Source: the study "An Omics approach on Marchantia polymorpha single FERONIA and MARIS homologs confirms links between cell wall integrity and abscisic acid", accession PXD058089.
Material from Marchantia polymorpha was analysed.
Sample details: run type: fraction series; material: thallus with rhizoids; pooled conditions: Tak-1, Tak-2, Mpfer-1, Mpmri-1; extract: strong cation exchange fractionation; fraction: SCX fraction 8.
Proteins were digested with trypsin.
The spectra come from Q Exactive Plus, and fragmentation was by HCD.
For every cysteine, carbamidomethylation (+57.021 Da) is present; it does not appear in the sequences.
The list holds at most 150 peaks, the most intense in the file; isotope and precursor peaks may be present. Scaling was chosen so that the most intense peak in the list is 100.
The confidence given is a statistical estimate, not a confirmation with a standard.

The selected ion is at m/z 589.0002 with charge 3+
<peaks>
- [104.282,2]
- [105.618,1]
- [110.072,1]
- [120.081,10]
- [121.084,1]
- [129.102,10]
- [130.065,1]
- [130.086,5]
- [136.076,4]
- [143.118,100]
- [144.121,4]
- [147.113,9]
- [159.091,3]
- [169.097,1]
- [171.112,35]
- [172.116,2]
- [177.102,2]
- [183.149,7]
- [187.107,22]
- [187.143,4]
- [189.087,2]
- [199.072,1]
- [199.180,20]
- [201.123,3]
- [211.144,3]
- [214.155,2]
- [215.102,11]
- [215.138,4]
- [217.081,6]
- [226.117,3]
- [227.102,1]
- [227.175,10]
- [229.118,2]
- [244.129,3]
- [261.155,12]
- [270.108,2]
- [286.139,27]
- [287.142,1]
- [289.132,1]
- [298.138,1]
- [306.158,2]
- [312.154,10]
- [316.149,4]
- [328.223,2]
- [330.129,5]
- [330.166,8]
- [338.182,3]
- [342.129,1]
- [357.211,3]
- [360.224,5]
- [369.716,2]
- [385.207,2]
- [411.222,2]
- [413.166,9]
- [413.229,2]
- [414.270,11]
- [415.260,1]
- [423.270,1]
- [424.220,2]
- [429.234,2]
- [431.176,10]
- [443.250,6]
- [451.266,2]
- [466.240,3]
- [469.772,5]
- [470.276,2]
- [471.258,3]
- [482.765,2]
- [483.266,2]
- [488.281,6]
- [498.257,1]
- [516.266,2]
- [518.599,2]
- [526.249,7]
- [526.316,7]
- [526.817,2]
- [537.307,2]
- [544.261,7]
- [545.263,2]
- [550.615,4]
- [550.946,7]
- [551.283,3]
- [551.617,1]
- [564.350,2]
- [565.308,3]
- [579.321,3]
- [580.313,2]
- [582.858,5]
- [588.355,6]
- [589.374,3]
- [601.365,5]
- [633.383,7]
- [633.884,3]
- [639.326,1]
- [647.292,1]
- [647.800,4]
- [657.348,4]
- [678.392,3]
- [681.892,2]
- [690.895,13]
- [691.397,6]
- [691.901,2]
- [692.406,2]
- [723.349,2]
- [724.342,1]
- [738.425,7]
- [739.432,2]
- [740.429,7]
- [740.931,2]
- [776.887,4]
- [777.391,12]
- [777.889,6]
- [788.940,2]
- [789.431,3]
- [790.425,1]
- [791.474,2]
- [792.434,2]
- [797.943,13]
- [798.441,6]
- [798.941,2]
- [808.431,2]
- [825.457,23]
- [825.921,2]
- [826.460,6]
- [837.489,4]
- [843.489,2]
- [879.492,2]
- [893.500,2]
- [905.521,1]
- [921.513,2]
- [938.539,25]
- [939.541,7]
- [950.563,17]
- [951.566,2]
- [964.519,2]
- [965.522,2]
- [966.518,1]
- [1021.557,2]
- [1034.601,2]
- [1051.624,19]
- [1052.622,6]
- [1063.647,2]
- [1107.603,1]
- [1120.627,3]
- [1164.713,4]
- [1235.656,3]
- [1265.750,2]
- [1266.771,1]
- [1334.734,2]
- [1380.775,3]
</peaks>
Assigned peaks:
  147.113 y1+
  261.155 y2+
  360.224 y3+
  488.281 y4+
  601.365 y5+
  738.425 y6+
  369.716 y6++
  825.457 y7+
  413.229 y7++
  938.539 y8+
  469.772 y8++
  1051.624 y9+
  526.316 y9++
  1164.713 y10+
  582.858 y10++
  1265.750 y11+
  633.383 y11++
  1380.775 y12+
  690.895 y12++
  740.429 y13++
  797.943 y14++
  171.112 b2+
  286.139 b3+
  385.207 b4+
  129.102 y1-H2O+
  130.086 y1-NH3+
  244.129 y2-NH3+
  471.258 y4-NH3+
  808.431 y7-NH3+
  921.513 y8-NH3+
  1034.601 y9-NH3+
  681.892 y12-H2O++
  788.940 y14-H2O++
  789.431 y14-NH3++
  143.118 a2+
  357.211 a4+
  187.107 internal-DV-CO
  187.143 internal-TL-CO
  189.087 internal-DT-CO
  199.072 internal-DT-H2O
  199.180 internal-LI-CO
  201.123 internal-IS
  215.102 internal-DV
  215.138 internal-TL
  217.081 internal-DT
  227.175 internal-LI
  229.118 internal-LD
  298.138 internal-VDT-H2O
  312.154 internal-DTL-H2O
  316.149 internal-VDT
  328.223 internal-TLI
  330.129 internal-DVD
  330.166 internal-DTL
  338.182 internal-ISH
  429.234 internal-VDTL
  431.176 internal-DVDT
  443.250 internal-DTLI
  451.266 internal-IISH
  466.240 internal-SHIQ
  110.072 imm H
  144.121 a2+ M+1
  172.116 b2+ M+1
  287.142 b3+ M+1
  470.276 y8++ M+1
  526.817 y9++ M+1
  633.884 y11++ M+1
  691.397 y12++ M+1
  691.901 y12++ M+2
  692.406 y12++ M+3
  739.432 y6+ M+1
  740.931 y13++ M+1
  798.441 y14++ M+1
  798.941 y14++ M+2
  826.460 y7+ M+1
  939.541 y8+ M+1
  1052.622 y9+ M+1
ID: GLDVDTLIISHIQVNK, 0.99
Modifications: none
Calculated mass: 1763.9781 Da
Cleavages seen: 14 of 15
Taxon: Marchantia polymorpha
Order not fixed by the main ion series: G1-L2